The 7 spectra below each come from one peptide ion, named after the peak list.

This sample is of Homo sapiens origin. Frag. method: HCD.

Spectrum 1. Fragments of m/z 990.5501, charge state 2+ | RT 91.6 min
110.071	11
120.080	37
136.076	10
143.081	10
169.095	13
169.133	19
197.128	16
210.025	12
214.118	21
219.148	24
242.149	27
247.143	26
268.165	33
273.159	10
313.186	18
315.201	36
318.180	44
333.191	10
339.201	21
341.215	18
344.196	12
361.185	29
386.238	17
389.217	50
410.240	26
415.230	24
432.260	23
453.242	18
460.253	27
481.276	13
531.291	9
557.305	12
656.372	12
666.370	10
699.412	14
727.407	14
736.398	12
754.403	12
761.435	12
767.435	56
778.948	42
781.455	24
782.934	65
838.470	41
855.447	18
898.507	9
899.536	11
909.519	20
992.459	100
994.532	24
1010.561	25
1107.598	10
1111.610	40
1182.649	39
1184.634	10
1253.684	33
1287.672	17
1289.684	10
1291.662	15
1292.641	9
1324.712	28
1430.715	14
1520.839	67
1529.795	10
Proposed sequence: FVAAAPVAAATTAAPAAAAAPAK
Estimated probability: 0.99
Other possibilities: none found
Monoisotopic mass: 1979.0840 Da
Backbone bonds with an ion: 15 of 22
Taxon: Homo sapiens
Precursor neutral mass: 1979.086 Da
Annotated peaks: 315.201 y3; 386.238 y4; 767.435 y9; 838.470 y10; 909.519 y11; 1010.561 y12; 1111.610 y13; 1182.649 y14; 1253.684 y15; 1324.712 y16; 1520.839 y18; 247.143 b2; 318.180 b3; 389.217 b4; 460.253 b5; 557.305 b6; 656.372 b7; 727.407 b8; 219.148 a2; 432.260 a5; 699.412 a8; 143.081 int AA; 169.095 int AP; 169.133 int PV-CO; 197.128 int PV; 214.118 int AAA; 242.149 int VAA; 268.165 int APV; 313.186 int VAAA; 339.201 int AAPV; 410.240 int PVAAA; 453.242 int PAAAAA; 120.080 F immonium

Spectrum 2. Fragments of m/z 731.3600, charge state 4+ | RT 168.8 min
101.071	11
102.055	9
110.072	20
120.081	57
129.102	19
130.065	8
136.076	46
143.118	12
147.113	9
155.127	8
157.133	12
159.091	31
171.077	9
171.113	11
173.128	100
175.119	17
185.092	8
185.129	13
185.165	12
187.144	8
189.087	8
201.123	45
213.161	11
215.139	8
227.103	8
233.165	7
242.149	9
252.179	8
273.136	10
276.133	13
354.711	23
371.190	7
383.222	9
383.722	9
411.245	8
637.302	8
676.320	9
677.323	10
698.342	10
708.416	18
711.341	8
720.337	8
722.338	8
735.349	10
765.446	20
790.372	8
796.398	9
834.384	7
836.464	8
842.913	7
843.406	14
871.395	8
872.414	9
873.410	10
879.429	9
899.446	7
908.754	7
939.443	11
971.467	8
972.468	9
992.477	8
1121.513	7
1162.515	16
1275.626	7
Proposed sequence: SLSTFQQM(ox)WISKPEYDEAGPSIVHR
Estimated probability: 0.90
Other possibilities: none found
Monoisotopic mass: 2921.4018 Da
Backbone bonds with an ion: 11 of 24
Taxon: Homo sapiens
Precursor neutral mass: 2921.411 Da
Annotated peaks: 175.119 y1; 411.245 y3; 708.416 y6; 354.711 y6^2; 765.446 y7; 383.222 y7^2; 836.464 y8; 735.349 y13^2; 842.913 y15^2; 899.446 y16^2; 796.398 y20^3; 201.123 b2; 939.443 b8; 1121.513 y19-NH3^2; 371.190 b4-H2O; 173.128 a2; 171.077 int ST-H2O; 185.092 int PS; 185.165 int IV-CO; 189.087 int ST; 213.161 int IV; 227.103 int PE; 276.133 int FQ; 101.071 Q immonium; 102.055 E immonium; 110.072 H immonium; 120.081 F immonium; 136.076 Y immonium; 159.091 W immonium

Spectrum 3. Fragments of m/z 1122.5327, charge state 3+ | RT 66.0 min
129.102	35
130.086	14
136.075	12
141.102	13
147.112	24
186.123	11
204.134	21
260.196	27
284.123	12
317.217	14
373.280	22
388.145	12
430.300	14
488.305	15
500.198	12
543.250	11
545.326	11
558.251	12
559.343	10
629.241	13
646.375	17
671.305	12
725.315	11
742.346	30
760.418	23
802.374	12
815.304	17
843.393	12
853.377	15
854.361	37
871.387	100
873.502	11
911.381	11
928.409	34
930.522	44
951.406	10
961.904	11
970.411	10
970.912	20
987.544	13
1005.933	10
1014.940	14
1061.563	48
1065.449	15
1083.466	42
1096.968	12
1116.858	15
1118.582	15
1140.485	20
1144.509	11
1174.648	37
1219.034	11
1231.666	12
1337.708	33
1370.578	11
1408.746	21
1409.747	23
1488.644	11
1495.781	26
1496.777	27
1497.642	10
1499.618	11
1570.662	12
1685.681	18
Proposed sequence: QREEQAEPDGTEEADKSAYLMGLNSADLLKG
Estimated probability: 0.99
Other possibilities: none found
Monoisotopic mass: 3364.5729 Da
Backbone bonds with an ion: 18 of 30
Taxon: Homo sapiens
Precursor neutral mass: 3364.576 Da
Annotated peaks: 204.134 y2; 317.217 y3; 430.300 y4; 545.326 y5; 930.522 y9; 987.544 y10; 1118.582 y11; 1231.666 y12; 543.250 b4; 671.305 b5; 742.346 b6; 871.387 b7; 1083.466 b9; 1140.485 b10; 1370.578 b12; 1499.618 b13; 1570.662 b14; 1685.681 b15; 186.123 y2-H2O; 725.315 b6-NH3; 853.377 b7-H2O; 854.361 b7-NH3; 951.406 b8-NH3; 1065.449 b9-H2O; 843.393 a7; 1116.858 p-NH3^3; 388.145 int NSAD; 500.198 int PDGTE; 629.241 int PDGTEE; 136.075 Y immonium

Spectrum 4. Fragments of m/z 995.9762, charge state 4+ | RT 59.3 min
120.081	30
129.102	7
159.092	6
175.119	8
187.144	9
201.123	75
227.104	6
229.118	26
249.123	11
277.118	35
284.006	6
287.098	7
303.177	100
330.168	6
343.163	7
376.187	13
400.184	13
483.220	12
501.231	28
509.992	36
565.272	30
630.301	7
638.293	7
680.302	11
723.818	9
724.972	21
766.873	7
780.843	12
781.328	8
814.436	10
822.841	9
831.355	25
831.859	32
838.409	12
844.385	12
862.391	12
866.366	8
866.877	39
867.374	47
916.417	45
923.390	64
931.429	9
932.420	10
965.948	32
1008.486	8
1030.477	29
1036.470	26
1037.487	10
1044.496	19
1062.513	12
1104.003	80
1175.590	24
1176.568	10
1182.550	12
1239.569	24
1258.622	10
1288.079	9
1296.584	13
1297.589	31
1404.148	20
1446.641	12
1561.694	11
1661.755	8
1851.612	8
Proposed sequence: DLGGGTFDVSLLTIDNGVFEVVATNGDTHLGGEDFDQR
Estimated probability: 0.99
Other possibilities: none found
Monoisotopic mass: 3979.8712 Da
Backbone bonds with an ion: 23 of 37
Taxon: Homo sapiens
Precursor neutral mass: 3979.876 Da
Annotated peaks: 175.119 y1; 303.177 y2; 565.272 y4; 680.302 y5; 866.366 y7; 923.390 y8; 1036.470 y9; 1446.641 y13; 723.818 y13^2; 780.843 y14^2; 831.355 y15^2; 866.877 y16^2; 916.417 y17^2; 965.948 y18^2; 1030.477 y19^2; 1104.003 y20^2; 1296.584 y24^2; 229.118 b2; 343.163 b4; 400.184 b5; 501.231 b6; 862.391 b9; 1062.513 b11; 1175.590 b12; 822.841 y15-NH3^2; 1288.079 y24-NH3^2; 483.220 b6-H2O; 844.385 b9-H2O; 931.429 b10-H2O; 1044.496 b11-H2O; 1258.622 b13-H2O; 201.123 a2; 249.123 int TF; 277.118 int FE; 287.098 int DNG; 330.168 int TID; 376.187 int VFE; 120.081 F immonium; 831.859 y15^2 13C; 867.374 y16^2 13C

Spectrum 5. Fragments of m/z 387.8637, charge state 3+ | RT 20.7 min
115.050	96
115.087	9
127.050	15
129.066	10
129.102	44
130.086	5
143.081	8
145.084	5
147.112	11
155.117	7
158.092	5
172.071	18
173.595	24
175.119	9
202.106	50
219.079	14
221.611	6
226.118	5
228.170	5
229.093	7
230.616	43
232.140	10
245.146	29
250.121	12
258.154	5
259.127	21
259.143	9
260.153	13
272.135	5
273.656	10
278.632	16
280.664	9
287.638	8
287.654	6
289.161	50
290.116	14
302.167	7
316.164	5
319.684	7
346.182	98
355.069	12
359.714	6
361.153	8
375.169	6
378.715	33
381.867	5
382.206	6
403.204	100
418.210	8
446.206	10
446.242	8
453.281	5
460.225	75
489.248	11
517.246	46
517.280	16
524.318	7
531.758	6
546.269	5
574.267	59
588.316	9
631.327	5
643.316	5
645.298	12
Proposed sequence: VKM(ox)AAAGGGGGGGR
Estimated probability: 0.99
Other possibilities: none found
Monoisotopic mass: 1160.5720 Da
Backbone bonds with an ion: 12 of 13
Taxon: Homo sapiens
Precursor neutral mass: 1160.569 Da
Annotated peaks: 175.119 y1; 232.140 y2; 289.161 y3; 145.084 y3^2; 346.182 y4; 173.595 y4^2; 403.204 y5; 202.106 y5^2; 460.225 y6; 230.616 y6^2; 517.246 y7; 259.127 y7^2; 574.267 y8; 287.638 y8^2; 645.298 y9; 531.758 y13^2; 228.170 b2; 446.242 b4; 517.280 b5; 259.143 b5^2; 588.316 b6; 158.092 y1-NH3; 272.135 y3-NH3; 453.281 b5-CH4SO; 524.318 b6-CH4SO; 115.050 int GG; 115.087 int AA-CO; 129.066 int AG; 143.081 int AA; 172.071 int GGG; 219.079 int M(ox)A; 229.093 int GGGG; 290.116 int M(ox)AA; 361.153 int M(ox)AAA; 418.210 int KM(ox)AA

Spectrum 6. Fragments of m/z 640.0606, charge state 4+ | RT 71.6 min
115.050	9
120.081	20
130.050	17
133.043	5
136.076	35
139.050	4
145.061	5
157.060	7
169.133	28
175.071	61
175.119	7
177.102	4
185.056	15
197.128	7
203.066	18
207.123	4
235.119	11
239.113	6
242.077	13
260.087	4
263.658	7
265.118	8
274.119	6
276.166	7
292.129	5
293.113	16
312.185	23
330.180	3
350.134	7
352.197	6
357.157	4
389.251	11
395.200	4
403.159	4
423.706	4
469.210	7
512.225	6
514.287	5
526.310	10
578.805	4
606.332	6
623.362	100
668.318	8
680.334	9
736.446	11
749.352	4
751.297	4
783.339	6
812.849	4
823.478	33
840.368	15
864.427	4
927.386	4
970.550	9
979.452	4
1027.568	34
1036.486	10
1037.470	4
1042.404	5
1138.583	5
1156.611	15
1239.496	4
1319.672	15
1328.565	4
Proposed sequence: DSGDGVTHIC(cam)PVYEGFSLPHLTR
Estimated probability: 0.99
Other possibilities: none found
Monoisotopic mass: 2556.2067 Da
Backbone bonds with an ion: 13 of 22
Taxon: Homo sapiens
Precursor neutral mass: 2556.213 Da
Annotated peaks: 175.119 y1; 276.166 y2; 389.251 y3; 526.310 y4; 263.658 y4^2; 623.362 y5; 312.185 y5^2; 736.446 y6; 823.478 y7; 970.550 y8; 1027.568 y9; 514.287 y9^2; 1156.611 y10; 578.805 y10^2; 1319.672 y11; 203.066 b2; 260.087 b3; 606.332 y5-NH3; 185.056 b2-H2O; 242.077 b3-H2O; 751.297 b8-H2O; 175.071 a2; 145.061 int SG; 169.133 int PV-CO; 197.128 int PV; 207.123 int PH-CO; 235.119 int PH; 239.113 int TH; 265.118 int YE-CO; 274.119 int GFS-H2O; 292.129 int GFS; 293.113 int YE; 350.134 int YEG; 352.197 int THI; 357.157 int C(cam)PV; 512.225 int THIC(cam); 120.081 F immonium; 133.043 C(cam) immonium; 136.076 Y immonium

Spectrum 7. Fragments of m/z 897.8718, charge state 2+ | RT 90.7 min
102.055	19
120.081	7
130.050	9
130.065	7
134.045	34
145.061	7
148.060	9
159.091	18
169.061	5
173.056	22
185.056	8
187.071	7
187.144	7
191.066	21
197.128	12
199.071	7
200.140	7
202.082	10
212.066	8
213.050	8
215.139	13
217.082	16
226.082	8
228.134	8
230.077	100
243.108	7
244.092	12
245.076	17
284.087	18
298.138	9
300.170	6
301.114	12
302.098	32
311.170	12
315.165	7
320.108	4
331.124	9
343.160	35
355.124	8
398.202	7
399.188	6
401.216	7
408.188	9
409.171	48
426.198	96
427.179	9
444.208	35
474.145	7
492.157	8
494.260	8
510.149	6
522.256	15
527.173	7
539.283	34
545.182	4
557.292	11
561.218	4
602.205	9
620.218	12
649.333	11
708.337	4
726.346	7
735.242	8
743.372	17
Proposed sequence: DNLTLWTSEN(deam)QGDEGD
Estimated probability: 0.90
Other possibilities: none found
Monoisotopic mass: 1793.7228 Da
Backbone bonds with an ion: 11 of 15
Taxon: Homo sapiens
Precursor neutral mass: 1793.729 Da
Annotated peaks: 134.045 y1; 191.066 y2; 320.108 y3; 492.157 y5; 620.218 y6; 735.242 y7; 230.077 b2; 343.160 b3; 444.208 b4; 557.292 b5; 743.372 b6; 173.056 y2-H2O; 302.098 y3-H2O; 474.145 y5-H2O; 602.205 y6-H2O; 212.066 b2-H2O; 213.050 b2-NH3; 426.198 b4-H2O; 427.179 b4-NH3; 539.283 b5-H2O; 726.346 b6-NH3; 202.082 a2; 315.165 a3; 169.061 int EG-H2O; 187.071 int EG; 187.144 int LT-CO; 197.128 int LT-H2O; 199.071 int SE-H2O; 200.140 int NL-CO; 215.139 int LT; 217.082 int SE; 228.134 int NL; 244.092 int N(deam)Q; 245.076 int EN(deam); 300.170 int LW; 301.114 int N(deam)QG; 401.216 int TLW; 102.055 E immonium; 159.091 W immonium